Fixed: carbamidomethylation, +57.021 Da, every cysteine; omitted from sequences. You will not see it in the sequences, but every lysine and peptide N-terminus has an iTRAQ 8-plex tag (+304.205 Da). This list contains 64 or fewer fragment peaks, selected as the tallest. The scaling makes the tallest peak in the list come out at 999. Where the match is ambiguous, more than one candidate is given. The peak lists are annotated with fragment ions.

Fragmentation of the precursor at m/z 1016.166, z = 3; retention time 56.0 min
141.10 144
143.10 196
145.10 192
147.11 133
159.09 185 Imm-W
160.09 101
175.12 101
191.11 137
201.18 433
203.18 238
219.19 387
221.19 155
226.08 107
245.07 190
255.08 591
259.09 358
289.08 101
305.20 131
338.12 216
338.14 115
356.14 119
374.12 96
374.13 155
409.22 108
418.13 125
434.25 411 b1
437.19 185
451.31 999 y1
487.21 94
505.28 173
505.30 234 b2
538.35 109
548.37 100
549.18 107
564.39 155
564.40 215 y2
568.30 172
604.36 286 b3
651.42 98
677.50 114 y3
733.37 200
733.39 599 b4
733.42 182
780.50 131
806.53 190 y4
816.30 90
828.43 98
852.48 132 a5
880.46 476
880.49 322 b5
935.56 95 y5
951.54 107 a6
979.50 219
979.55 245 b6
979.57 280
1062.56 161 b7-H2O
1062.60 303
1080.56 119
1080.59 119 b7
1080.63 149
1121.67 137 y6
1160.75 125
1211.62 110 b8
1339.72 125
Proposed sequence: EAVEFVTMQNDDELWEELIK (confident, 99%)
Mods: only the fixed ones | Molecular formula: C122[13C]14H212N30[15N]2O44S | Calculated monoisotopic mass: 3045.5466 Da | Explained intensity: 36% | Cleavages seen: 14 of 19 | Precursor neutral mass: 3045.476 Da

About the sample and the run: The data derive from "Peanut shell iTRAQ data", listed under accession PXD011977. The analysed material came from Arachis hypogaea. The proteins had been digested by trypsin. The experiment used TripleTOF 5600 as its mass spectrometer.